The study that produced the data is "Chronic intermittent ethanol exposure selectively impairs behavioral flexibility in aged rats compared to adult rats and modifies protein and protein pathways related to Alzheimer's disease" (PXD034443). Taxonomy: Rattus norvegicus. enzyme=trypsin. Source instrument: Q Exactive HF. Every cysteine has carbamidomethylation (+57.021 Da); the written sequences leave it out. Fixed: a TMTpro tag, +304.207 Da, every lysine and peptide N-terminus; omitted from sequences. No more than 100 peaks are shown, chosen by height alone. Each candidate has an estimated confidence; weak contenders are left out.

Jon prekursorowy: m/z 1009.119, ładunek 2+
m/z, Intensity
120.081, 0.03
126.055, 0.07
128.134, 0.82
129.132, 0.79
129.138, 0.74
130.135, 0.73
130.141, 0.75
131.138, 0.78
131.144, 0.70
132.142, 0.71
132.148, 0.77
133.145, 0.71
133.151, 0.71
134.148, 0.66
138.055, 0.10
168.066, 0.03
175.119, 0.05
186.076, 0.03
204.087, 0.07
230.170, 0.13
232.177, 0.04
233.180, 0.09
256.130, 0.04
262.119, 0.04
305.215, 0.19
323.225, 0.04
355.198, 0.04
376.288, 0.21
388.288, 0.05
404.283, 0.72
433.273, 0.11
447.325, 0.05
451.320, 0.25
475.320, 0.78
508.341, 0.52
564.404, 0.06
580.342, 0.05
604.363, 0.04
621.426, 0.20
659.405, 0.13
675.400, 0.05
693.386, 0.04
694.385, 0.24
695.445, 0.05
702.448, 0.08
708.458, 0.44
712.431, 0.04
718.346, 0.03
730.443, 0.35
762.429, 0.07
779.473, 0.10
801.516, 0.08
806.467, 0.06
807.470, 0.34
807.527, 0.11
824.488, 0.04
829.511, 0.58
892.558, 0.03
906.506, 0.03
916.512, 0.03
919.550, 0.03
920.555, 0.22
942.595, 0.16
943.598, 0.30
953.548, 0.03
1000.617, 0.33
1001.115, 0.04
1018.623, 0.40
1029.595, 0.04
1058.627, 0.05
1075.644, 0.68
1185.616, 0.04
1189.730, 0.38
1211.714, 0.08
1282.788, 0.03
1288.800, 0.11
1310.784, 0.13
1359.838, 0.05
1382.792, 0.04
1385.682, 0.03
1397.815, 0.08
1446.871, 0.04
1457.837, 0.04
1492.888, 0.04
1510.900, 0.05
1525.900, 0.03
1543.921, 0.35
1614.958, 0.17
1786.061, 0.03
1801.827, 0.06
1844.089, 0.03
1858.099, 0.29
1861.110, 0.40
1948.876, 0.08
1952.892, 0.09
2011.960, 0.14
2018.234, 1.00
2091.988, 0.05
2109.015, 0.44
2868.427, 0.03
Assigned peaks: 451.320 y1 +K | 508.341 y2 +G | 621.426 y3 +I | 708.458 y4 +S | 807.527 y5 +V | 1018.623 y7 +PN | 1075.644 y8 +G | 404.283 b1 +V | 475.320 b2 +A | 659.405 b4 +PS | 730.443 b5 +A | 829.511 b6 +V | 942.595 b7 +L | 1525.900 y13-NH3 | 712.431 b5-H2O | 376.288 a1 | 447.325 a2 | 702.448 a5 | 801.516 a6 | 256.130 int. APS | 355.198 int. PSAV | 305.215 whole tag | 128.134 reporter | 129.132 reporter | 129.138 reporter | 130.135 reporter | 130.141 reporter | 131.138 reporter | 131.144 reporter | 132.142 reporter | 132.148 reporter | 133.145 reporter | 133.151 reporter | 134.148 reporter
Match: VAPSAVLGPNVSIGK [very high]
Calculated monoisotopic mass: 2016.2229 Da
Intensity explained: 67%
Cleavages seen: 12 of 14
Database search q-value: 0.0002
From protein: Mannose-1-phosphate guanylyltransferase regulatory subunit alpha (Gmppa, Q5XIC1)
Organism: Rattus norvegicus
Precursor neutral mass: 2016.223 Da
Order taken from the database: P3-S4, P9-N10